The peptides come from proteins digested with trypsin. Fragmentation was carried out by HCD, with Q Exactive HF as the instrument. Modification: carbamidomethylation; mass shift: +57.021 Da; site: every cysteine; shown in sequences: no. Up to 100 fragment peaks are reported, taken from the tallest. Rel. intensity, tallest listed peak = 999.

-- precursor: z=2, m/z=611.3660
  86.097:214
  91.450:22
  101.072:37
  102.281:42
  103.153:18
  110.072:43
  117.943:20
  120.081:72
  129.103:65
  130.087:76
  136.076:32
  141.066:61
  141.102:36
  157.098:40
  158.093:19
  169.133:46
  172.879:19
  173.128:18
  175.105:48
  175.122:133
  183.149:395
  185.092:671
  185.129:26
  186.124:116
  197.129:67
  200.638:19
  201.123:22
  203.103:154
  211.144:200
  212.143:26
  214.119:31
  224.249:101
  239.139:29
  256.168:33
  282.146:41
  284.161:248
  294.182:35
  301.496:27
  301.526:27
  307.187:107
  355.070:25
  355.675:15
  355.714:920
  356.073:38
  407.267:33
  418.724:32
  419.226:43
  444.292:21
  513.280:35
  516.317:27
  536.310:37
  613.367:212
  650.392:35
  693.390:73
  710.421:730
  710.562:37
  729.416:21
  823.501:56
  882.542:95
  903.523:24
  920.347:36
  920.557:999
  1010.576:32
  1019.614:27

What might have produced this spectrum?
TTVPLPPVLER
Reliability: near certain
Also possible: none close

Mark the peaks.
175.12 = y1+, 516.32 = y4+, 613.37 = y5+, 307.19 = y5++, 710.42 = y6+, 355.71 = y6++, 823.50 = y7+, 920.56 = y8+, 203.10 = b2+, 158.09 = y1-NH3+, 693.39 = y6-NH3+, 903.52 = y8-NH3+, 185.09 = b2-H2O+, 284.16 = b3-H2O+, 175.11 = a2+, 169.13 = internal VP-CO, 173.13 = internal TV-CO, 183.15 = internal PL-CO, 197.13 = internal VP, 201.12 = internal TV, 211.14 = internal PL, 294.18 = internal PPV, 407.27 = internal VPLP, 536.31 = internal PPVLE, 86.10 = imm. L/I